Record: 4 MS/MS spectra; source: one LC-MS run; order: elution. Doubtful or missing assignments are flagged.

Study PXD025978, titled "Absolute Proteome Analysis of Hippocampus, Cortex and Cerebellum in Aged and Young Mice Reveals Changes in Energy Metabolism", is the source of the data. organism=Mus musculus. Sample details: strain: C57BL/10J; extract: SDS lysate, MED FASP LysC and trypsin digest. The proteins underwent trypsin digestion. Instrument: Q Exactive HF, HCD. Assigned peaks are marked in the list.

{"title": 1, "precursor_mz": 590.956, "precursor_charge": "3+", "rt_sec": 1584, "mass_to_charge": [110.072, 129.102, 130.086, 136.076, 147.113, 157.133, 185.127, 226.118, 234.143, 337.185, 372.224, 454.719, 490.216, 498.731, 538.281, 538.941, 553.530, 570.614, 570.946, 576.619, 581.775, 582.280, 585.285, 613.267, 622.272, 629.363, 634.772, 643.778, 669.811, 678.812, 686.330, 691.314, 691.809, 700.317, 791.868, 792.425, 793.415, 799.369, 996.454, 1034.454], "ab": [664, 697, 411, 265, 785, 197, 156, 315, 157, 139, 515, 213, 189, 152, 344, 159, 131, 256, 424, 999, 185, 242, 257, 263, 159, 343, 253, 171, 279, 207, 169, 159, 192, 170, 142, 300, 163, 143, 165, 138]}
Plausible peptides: no reliable match

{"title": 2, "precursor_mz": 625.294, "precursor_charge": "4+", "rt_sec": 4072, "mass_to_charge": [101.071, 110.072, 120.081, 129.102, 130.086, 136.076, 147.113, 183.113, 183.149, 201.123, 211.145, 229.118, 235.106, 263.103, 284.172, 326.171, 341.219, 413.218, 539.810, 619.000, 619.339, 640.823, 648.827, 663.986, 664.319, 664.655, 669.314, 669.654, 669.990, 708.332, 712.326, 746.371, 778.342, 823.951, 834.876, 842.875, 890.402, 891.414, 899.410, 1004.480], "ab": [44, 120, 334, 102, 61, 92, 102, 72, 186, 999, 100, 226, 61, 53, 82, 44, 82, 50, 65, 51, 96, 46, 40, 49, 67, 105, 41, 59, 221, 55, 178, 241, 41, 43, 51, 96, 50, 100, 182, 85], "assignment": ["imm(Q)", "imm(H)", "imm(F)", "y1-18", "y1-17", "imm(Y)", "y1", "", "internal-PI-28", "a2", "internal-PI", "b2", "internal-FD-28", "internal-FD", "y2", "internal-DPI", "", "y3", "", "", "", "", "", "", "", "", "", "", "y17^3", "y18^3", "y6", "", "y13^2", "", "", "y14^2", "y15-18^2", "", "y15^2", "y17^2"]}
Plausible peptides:
* DLFDPIIEERH(ox)GGYQPSDEHK, low
* DLFDP(ox)IIEERHGGYQPSDEHK, very low

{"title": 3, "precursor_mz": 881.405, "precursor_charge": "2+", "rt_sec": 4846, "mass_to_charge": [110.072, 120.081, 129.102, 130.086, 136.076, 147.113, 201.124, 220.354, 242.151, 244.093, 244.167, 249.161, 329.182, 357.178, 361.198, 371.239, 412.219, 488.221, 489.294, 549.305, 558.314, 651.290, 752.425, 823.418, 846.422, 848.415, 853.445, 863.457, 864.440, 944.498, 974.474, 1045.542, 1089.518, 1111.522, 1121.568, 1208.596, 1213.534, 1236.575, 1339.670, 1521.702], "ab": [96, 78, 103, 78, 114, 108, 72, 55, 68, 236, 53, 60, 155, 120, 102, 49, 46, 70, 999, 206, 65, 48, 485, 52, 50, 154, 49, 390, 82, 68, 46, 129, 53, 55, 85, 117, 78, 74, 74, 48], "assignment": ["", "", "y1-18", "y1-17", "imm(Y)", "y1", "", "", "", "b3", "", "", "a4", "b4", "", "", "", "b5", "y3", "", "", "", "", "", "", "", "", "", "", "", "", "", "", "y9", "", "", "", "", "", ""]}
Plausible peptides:
* GADIMYTGTLDC(diox)WRK, very low
* GADIMYTGTLDCW(diox)RK, very low

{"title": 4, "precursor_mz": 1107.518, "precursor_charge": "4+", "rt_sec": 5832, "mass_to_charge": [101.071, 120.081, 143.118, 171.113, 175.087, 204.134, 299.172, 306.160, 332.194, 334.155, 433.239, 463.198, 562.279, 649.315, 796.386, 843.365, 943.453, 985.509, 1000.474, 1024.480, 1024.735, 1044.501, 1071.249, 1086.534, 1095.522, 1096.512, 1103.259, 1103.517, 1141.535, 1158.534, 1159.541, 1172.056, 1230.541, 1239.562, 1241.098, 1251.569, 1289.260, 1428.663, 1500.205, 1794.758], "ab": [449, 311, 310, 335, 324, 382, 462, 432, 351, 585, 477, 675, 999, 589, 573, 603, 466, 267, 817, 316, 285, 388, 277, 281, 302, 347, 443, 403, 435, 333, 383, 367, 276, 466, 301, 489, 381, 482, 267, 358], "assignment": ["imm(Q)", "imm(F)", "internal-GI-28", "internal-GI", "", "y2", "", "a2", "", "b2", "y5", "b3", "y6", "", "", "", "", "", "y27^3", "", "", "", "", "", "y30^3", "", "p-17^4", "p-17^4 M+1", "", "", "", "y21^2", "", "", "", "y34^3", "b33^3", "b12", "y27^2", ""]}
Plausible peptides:
* FWEVISDEHGIDPTGTYHGDSDLQLERINVYYN(deam)EATGGK, very low
* FWEVISDEHGIDPTGTYHGDSDLQLERIN(deam)VYYNEATGGK, very low